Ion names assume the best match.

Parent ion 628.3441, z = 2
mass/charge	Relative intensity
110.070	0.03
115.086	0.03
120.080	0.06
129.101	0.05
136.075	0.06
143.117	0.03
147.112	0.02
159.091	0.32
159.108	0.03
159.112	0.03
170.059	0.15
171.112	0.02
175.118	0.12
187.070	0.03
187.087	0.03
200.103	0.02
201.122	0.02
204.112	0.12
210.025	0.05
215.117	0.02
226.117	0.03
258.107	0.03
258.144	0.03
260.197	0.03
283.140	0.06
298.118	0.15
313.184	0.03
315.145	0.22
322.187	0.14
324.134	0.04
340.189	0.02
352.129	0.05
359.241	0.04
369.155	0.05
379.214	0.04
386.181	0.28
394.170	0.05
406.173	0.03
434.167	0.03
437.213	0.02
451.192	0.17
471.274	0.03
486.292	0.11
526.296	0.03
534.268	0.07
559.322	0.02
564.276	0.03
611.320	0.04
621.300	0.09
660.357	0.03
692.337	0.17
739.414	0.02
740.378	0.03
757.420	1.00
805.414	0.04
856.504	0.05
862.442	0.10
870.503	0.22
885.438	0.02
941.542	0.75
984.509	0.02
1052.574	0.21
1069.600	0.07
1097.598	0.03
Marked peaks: y1 +R = 175.118, y3 +AL = 359.241, y5 +AE = 559.322, y7 +PT = 757.420, y7++ = 379.214, y8 +L = 870.503, y9 +A = 941.542, y9++ = 471.274, y10 +Q = 1069.600, b2 +WQ = 315.145, b3 +A = 386.181, y7-H2O = 739.414, y10-NH3 = 1052.574, y10-H2O++ = 526.296, b2-NH3 = 298.118, b3-NH3 = 369.155, int(QA) = 200.103, int(QAL) = 313.184, immonium W = 159.091
Match: WQALPTAEALR 0.99
Mods: none; Formula: C57H90N16O16; Monoisotopic mass: 1254.6721 Da; Precursor mass error: +1.3 ppm; Intensity explained: 61%; Bonds covered: 7 of 10; Order not fixed by the main ion series: P5-T6, A7-E8, A9-L10

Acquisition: Taxon: Toxoplasma gondii ME49. The sample: strain: ME49; extract: in-gel tryptic digest. The protein sample was treated with trypsin for digestion. Source instrument: Orbitrap Eclipse.